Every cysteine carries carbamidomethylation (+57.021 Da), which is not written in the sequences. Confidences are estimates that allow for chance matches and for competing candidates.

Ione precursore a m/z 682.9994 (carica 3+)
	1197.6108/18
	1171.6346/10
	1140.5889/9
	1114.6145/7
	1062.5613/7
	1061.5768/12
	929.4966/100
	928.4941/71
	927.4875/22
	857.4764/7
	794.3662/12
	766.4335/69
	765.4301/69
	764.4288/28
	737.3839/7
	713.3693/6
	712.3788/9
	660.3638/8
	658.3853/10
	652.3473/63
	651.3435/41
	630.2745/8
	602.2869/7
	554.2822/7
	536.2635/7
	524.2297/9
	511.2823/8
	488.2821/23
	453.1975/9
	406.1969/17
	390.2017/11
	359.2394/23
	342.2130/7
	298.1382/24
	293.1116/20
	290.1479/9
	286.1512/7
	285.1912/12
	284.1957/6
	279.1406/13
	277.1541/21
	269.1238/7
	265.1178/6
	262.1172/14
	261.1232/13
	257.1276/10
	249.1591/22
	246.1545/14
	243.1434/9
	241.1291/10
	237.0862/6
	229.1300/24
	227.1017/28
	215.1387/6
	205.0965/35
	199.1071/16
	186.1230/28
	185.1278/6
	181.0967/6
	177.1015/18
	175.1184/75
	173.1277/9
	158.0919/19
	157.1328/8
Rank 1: LK(+43.01)PEPEALCTAFQENEK
Estimated confidence: very weak
Other contenders: (+43.01)-LKPEPEALCTAFQENEK (very weak)
The doubt is over which residue is modified.
Precursor neutral mass: 2045.976 Da
Explained peaks, taking the likeliest candidate: {"285.1912": "b2", "794.3662": "y6", "390.2017": "y3", "511.2823": "b4", "630.2745": "y5-NH3", "737.3839": "b6"}

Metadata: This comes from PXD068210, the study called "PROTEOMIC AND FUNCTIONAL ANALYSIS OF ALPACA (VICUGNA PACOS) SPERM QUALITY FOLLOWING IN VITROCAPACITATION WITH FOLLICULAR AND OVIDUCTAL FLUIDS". Source organism: Vicugna pacos. Experimental condition: material: follicular fluid; time: preovulatory (7-9 mm follicles). Digested with trypsin. Peptides were fragmented with HCD and the spectra were recorded on Q Exactive.